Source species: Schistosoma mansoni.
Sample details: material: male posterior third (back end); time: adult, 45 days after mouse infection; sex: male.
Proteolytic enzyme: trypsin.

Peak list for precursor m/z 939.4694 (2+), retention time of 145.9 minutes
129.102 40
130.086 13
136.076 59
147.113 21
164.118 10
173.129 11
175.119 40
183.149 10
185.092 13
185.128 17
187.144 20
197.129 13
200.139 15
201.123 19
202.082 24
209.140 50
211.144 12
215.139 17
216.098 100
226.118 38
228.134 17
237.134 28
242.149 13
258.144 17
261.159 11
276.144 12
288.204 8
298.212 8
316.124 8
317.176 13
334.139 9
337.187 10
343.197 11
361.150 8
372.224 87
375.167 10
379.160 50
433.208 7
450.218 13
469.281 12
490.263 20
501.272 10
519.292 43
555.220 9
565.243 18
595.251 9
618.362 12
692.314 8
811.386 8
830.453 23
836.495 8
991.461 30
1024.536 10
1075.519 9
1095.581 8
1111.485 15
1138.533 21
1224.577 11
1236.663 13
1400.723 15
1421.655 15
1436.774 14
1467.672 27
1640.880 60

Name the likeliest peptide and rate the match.
TNYVASFAYGSVVFPQK 0.90

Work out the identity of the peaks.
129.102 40 y1-H2O
130.086 13 y1-NH3
136.076 59 Y immonium
147.113 21 y1
164.118 10 unassigned
173.129 11 unassigned
175.119 40 unassigned
183.149 10 unassigned
185.092 13 unassigned
185.128 17 unassigned
187.144 20 unassigned
197.129 13 unassigned
200.139 15 unassigned
201.123 19 unassigned
202.082 24 unassigned
209.140 50 unassigned
211.144 12 unassigned
215.139 17 unassigned
216.098 100 b2
226.118 38 unassigned
228.134 17 unassigned
237.134 28 unassigned
242.149 13 unassigned
258.144 17 y2-NH3
261.159 11 unassigned
276.144 12 unassigned
288.204 8 unassigned
298.212 8 unassigned
316.124 8 unassigned
317.176 13 unassigned
334.139 9 unassigned
337.187 10 unassigned
343.197 11 internal GSVV
361.150 8 b3-H2O
372.224 87 y3
375.167 10 unassigned
379.160 50 b3
433.208 7 unassigned
450.218 13 unassigned
469.281 12 unassigned
490.263 20 unassigned
501.272 10 unassigned
519.292 43 y4
555.220 9 unassigned
565.243 18 unassigned
595.251 9 unassigned
618.362 12 y5
692.314 8 unassigned
811.386 8 unassigned
830.453 23 unassigned
836.495 8 unassigned
991.461 30 unassigned
1024.536 10 y9
1075.519 9 unassigned
1095.581 8 y10
1111.485 15 unassigned
1138.533 21 unassigned
1224.577 11 unassigned
1236.663 13 unassigned
1400.723 15 y13
1421.655 15 unassigned
1436.774 14 unassigned
1467.672 27 unassigned
1640.880 60 unassigned